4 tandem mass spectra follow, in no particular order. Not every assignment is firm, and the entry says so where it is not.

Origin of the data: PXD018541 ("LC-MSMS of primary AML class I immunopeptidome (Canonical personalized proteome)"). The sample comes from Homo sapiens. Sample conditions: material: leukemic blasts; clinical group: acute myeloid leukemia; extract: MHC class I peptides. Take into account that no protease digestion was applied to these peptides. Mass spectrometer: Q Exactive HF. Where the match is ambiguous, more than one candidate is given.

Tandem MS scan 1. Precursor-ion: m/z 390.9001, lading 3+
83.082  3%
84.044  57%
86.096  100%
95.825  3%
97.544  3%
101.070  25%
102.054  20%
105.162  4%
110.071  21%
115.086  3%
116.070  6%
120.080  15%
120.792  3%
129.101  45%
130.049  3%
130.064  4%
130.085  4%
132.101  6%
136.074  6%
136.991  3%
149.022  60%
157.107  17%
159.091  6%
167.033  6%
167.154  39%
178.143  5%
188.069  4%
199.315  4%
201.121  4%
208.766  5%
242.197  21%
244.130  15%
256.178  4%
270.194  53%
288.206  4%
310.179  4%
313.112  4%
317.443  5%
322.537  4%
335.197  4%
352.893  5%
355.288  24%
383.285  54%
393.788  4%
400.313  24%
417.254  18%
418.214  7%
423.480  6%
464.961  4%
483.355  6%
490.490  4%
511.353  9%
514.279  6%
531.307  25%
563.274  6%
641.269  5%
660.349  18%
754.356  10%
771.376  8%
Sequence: RIIQENERL
Confidence: confident
Fragment annotation: imm E-18 = 84.044, imm L/I = 86.096, imm Q = 101.070, y1 = 132.101, a2 = 242.197, b4^2+ = 256.178, b2 = 270.194, y2 = 288.206, a3 = 355.288, b3 = 383.285, y3 = 417.254, a4 = 483.355, b4 = 511.353, y4-17 = 514.279, y4 = 531.307, y5 = 660.349, y6-17 = 771.376

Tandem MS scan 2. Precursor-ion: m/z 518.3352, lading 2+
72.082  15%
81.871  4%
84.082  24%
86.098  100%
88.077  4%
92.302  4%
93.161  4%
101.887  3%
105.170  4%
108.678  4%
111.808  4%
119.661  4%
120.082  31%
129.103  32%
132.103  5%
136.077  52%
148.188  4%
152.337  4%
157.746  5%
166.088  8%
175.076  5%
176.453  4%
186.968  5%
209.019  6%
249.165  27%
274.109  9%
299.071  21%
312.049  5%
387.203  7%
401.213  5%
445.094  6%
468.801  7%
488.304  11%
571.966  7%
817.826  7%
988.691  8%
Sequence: unassigned

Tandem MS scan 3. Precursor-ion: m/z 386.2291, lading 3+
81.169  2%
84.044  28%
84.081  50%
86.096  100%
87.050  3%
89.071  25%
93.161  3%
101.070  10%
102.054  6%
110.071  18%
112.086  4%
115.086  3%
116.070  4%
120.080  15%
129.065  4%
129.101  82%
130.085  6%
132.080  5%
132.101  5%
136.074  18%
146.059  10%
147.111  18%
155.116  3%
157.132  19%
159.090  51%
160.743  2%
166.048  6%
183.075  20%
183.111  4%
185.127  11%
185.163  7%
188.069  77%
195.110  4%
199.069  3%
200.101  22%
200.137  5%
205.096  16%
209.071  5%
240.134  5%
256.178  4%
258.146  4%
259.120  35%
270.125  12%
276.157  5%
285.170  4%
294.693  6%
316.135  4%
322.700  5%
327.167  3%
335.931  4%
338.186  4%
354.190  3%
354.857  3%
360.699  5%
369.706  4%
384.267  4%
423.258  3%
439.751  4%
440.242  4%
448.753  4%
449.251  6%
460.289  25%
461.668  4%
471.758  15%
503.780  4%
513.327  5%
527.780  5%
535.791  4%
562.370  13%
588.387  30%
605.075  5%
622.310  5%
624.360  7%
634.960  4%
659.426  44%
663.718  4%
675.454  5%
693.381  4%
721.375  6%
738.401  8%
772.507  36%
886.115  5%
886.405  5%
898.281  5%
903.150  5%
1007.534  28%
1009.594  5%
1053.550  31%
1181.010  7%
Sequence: none found

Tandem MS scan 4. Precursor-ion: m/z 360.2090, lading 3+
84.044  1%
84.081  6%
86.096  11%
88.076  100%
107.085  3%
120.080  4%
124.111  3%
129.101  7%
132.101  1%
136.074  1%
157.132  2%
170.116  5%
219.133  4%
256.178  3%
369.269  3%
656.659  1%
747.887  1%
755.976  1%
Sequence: no peptide assigned